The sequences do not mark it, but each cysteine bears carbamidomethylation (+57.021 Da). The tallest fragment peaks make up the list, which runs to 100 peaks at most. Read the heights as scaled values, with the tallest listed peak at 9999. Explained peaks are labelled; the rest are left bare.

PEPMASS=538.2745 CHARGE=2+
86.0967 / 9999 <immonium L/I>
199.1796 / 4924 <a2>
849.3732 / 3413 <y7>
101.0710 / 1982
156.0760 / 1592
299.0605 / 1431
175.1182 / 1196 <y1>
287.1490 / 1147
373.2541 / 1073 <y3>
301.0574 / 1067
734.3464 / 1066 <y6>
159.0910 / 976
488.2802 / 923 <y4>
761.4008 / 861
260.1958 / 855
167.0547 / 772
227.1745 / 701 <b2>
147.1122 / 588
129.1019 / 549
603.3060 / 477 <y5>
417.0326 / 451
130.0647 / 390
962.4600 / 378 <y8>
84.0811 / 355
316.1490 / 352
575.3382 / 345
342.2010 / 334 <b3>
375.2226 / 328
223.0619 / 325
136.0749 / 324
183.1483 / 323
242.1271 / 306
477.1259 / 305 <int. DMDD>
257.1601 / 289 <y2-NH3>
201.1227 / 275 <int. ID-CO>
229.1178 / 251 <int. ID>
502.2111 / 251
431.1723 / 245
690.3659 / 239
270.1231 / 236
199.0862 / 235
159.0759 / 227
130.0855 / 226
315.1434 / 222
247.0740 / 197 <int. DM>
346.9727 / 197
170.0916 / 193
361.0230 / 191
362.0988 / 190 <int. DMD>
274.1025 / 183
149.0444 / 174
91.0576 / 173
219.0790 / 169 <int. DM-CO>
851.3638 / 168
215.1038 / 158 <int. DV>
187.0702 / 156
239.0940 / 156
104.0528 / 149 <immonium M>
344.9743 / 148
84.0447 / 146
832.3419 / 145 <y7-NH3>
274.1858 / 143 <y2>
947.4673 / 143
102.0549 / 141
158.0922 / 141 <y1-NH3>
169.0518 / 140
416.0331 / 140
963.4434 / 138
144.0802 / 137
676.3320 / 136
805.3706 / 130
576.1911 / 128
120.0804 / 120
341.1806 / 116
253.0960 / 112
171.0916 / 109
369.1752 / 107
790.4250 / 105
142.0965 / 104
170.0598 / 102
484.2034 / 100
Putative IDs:
1. LIDMDDVVR (99%)
Elemental formula: C45H78N12O16S; Theoretical neutral mass: 1074.5379 Da; Share of listed intensity explained: 56%; Cleavages seen: 8 of 8; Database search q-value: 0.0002; Species: Nitrospira moscoviensis; Order taken from the database: none

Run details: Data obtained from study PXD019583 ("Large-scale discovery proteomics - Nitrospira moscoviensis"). Species of origin: Nitrospira moscoviensis. Sample conditions: run type: fraction series; strain: M-1; genome: NZ_CP011801.1; material: cells; medium: NOB mineral salts medium with nitrite; setting: membrane bioreactor, steady state; extract: soluble protein fraction, high pH reversed-phase fractionated; fraction: high pH fraction 3. Digestion was done with trypsin. Instrument: Q Exactive.